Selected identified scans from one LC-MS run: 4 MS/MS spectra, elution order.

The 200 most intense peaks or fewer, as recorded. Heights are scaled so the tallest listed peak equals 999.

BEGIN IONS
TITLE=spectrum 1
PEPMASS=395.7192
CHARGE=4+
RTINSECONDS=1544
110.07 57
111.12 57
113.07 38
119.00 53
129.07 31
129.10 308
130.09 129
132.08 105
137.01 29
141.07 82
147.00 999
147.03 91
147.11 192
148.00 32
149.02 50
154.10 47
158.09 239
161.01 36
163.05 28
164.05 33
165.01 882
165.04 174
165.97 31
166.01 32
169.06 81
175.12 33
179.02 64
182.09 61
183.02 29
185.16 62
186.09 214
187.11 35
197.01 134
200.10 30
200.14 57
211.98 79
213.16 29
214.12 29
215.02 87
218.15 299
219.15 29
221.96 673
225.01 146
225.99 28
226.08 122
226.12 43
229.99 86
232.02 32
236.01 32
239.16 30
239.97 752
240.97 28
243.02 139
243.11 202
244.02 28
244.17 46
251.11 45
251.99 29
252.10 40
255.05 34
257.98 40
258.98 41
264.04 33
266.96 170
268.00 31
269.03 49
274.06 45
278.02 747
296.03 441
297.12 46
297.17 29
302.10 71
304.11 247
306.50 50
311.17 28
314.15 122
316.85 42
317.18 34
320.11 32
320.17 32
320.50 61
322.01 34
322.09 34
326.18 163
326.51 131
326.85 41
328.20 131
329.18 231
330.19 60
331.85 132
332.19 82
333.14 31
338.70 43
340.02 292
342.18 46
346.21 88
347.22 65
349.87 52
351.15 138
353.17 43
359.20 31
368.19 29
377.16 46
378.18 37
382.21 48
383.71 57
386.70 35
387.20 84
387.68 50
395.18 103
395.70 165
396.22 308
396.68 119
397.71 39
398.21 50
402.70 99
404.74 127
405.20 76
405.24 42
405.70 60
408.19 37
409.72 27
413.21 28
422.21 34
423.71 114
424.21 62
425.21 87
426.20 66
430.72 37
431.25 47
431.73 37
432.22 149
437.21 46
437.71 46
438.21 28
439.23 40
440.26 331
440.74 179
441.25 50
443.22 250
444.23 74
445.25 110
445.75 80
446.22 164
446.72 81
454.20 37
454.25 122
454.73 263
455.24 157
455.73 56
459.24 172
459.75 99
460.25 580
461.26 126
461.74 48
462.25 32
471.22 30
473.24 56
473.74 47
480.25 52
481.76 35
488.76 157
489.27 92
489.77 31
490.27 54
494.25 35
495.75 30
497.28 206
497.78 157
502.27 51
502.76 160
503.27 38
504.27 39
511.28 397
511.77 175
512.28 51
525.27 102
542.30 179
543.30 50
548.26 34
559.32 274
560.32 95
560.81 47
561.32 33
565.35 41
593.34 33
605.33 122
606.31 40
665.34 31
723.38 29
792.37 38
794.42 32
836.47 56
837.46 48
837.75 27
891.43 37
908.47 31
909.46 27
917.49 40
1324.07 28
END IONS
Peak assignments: 147.11 (y1+), 218.15 (y2+), 346.21 (y3+), 460.25 (y4+), 559.32 (y5+), 186.09 (b2+), 405.20 (b7++), 454.73 (b8++), 511.28 (b9++), 560.81 (b10++), 129.10 (y1-H2O+), 130.09 (y1-NH3+), 200.14 (y2-H2O+), 328.20 (y3-H2O+), 329.18 (y3-NH3+), 443.22 (y4-NH3+), 542.30 (y5-NH3+), 169.06 (b2-NH3+), 548.26 (b5-H2O+), 792.37 (b7-NH3+), 891.43 (b8-NH3+), 446.22 (b8-NH3++), 502.27 (b9-H2O++), 502.76 (b9-NH3++), 158.09 (a2+), 314.15 (internal-NQA), 342.18 (internal-VNQ), 413.21 (internal-VNQA), 480.25 (internal-HKDV), 110.07 (immonium H), 219.15 (y2+ isotope), 330.19 (y3-NH3+ isotope), 405.70 (b7++ isotope), 444.23 (y4-NH3+ isotope), 446.72 (b8-NH3++ isotope), 455.24 (b8++ isotope), 455.73 (b8++ 2nd isotope), 461.26 (y4+ isotope), 503.27 (b9-NH3++ isotope), 511.77 (b9++ isotope), 512.28 (b9++ 2nd isotope), 543.30 (y5-NH3+ isotope), 560.32 (y5+ isotope)
Match: NADKHKDVIVNQAK (confidence 99%)

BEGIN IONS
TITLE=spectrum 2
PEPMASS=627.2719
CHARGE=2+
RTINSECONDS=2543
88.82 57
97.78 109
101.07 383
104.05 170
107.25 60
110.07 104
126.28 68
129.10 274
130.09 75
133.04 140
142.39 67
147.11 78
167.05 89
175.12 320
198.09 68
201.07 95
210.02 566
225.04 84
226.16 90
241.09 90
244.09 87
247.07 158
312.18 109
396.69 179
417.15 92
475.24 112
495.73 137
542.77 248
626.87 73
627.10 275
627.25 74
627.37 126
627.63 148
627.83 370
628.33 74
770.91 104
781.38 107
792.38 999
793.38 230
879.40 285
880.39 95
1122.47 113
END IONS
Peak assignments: 175.12 (y1+), 312.18 (y2+), 475.24 (y3+), 792.38 (y6+), 396.69 (y6++), 879.40 (y7+), 247.07 (b2+), 495.73 (y8-NH3++), 244.09 (internal-DQ), 101.07 (immonium Q), 104.05 (immonium M), 110.07 (immonium H), 793.38 (y6+ isotope)
Match: MDQSPGYYHR (confidence 99%)

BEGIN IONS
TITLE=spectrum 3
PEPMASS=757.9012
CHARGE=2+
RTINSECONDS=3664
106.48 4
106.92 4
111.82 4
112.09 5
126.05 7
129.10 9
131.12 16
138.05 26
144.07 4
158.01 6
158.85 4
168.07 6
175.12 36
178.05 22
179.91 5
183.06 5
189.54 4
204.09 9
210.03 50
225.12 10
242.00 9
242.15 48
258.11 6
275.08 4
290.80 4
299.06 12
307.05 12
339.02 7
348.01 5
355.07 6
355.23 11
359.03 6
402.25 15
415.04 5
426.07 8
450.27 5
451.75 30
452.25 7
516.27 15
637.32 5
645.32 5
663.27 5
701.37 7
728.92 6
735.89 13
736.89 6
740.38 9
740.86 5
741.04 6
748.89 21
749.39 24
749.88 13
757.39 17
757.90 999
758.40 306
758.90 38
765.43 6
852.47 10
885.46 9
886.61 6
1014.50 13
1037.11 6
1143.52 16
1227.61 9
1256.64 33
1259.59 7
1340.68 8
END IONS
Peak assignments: 175.12 (y1+), 402.25 (y3+), 645.32 (y5+), 451.75 (y7++), 516.27 (y8++), 637.32 (y10++), 701.37 (y11++), 242.15 (b2+), 355.23 (b3+), 1227.61 (b10+), 1340.68 (b11+), 885.46 (y7-NH3+), 1014.50 (y8-NH3+), 1143.52 (y9-NH3+), 1256.64 (y10-NH3+), 225.12 (b2-NH3+), 852.47 (b7-H2O+), 748.89 (precursor-H2O++), 749.39 (precursor-NH3++), 757.90 (precursor++), 112.09 (immonium R-NH3), 452.25 (y7++ isotope), 758.40 (precursor++ isotope), 758.90 (precursor++ 2nd isotope)
Match: LQLEETRNENLR (confidence 99%)

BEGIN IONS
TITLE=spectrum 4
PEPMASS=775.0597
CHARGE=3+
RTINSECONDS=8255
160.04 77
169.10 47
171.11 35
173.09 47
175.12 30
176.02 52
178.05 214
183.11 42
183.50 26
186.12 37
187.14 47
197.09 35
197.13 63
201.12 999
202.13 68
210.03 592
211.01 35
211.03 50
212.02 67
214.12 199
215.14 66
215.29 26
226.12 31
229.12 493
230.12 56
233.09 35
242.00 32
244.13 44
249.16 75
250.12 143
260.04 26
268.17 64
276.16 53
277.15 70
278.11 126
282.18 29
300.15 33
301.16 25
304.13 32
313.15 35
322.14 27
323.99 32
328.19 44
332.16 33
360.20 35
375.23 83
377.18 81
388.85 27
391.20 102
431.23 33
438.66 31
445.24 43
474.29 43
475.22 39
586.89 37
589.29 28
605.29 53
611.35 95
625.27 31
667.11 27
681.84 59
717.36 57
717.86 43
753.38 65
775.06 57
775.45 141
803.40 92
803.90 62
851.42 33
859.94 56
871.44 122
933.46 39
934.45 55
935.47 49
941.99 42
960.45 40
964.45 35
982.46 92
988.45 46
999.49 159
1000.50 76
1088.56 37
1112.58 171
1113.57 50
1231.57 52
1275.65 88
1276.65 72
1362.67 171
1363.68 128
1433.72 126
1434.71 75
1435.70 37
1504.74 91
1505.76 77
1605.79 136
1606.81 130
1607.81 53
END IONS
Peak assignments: 276.16 (y2+), 375.23 (y3+), 474.29 (y4+), 611.35 (y5+), 871.44 (y7+), 999.49 (y8+), 1112.58 (y9+), 1275.65 (y10+), 1362.67 (y11+), 681.84 (y11++), 1433.72 (y12+), 717.36 (y12++), 1504.74 (y13+), 1605.79 (y14+), 803.40 (y14++), 859.94 (y15++), 229.12 (b2+), 328.19 (b3+), 605.29 (b5+), 982.46 (y8-NH3+), 851.42 (y15-NH3++), 201.12 (a2+), 775.06 (precursor+++), 173.09 (internal-TA), 186.12 (internal-VN-CO), 187.14 (internal-LT-CO), 197.13 (internal-LT-H2O), 214.12 (internal-VN), 215.14 (internal-LT), 226.12 (internal-TAA-H2O), 244.13 (internal-TAA), 249.16 (internal-YL-CO), 250.12 (internal-NY-CO), 277.15 (internal-YL), 278.11 (internal-NY), 304.13 (internal-ASY-H2O), 322.14 (internal-ASY), 377.18 (internal-VNY), 391.20 (internal-NYL), 202.13 (a2+ isotope), 230.12 (b2+ isotope), 717.86 (y12++ isotope), 803.90 (y14++ isotope), 1000.50 (y8+ isotope), 1276.65 (y10+ isotope), 1363.68 (y11+ isotope), 1434.71 (y12+ isotope), 1505.76 (y13+ isotope)
Match: DIVNYLTAASYLQMEHVVEK (confidence 99%)

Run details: The material is from Mus musculus. Experimental condition: material: embryonic stem cells; genotype: Usp7 knockout; treatment: anti-USP7 immunoprecipitation; extract: USP7 immunoprecipitate. Peptides were generated by digestion with trypsin. Which instrument? Q Exactive Plus.